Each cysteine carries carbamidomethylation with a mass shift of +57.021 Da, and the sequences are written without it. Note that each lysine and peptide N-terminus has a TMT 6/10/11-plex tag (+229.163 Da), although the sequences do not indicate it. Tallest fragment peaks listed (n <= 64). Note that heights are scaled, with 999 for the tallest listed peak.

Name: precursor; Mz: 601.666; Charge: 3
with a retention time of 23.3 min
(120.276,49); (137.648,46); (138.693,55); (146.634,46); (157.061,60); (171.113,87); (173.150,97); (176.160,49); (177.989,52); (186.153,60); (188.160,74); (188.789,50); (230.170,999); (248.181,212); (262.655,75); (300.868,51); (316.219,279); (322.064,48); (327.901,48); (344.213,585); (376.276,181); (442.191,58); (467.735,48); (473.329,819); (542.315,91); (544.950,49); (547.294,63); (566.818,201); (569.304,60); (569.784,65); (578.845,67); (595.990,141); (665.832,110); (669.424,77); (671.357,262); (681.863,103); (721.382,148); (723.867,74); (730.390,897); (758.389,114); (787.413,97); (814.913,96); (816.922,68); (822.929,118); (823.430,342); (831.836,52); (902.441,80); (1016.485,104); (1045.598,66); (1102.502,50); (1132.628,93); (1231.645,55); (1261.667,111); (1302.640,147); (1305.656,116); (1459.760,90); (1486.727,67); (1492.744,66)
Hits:
1. NPTESSGNTGRPK, 0.99
Formula: C69[13C]8H129N21[15N]2O26; Theoretical neutral mass: 1801.9688 Da; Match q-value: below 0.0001; Organism: Mus musculus; Measured neutral mass: 1801.976 Da; Order not fixed by the main ion series: S6-G7, T9-R11
Matched peaks: {"y1": 376.28, "y2": 473.33, "y8": 1045.60, "y9": 1132.63, "y9^2+": 566.82, "y10": 1261.67, "y11^2+": 681.86, "y12": 1459.76, "y12^2+": 730.39, "b1": 344.21, "b3": 542.32, "b4": 671.36, "b5": 758.39, "b7": 902.44, "b8": 1016.49, "b11^2+": 665.83, "y4-17": 669.42, "y12-18^2+": 721.38, "a1": 316.22, "p-17^3+": 595.99, "intact tag": 230.17}

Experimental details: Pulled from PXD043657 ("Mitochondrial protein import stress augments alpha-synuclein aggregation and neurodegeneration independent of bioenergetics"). Sample origin: Mus musculus. Experimental condition: material: spinal cord, Triton X-100 insoluble fraction; extract: 0.5% Triton X-100 insoluble fraction. The protease used was trypsin. Which instrument? Orbitrap Fusion Lumos.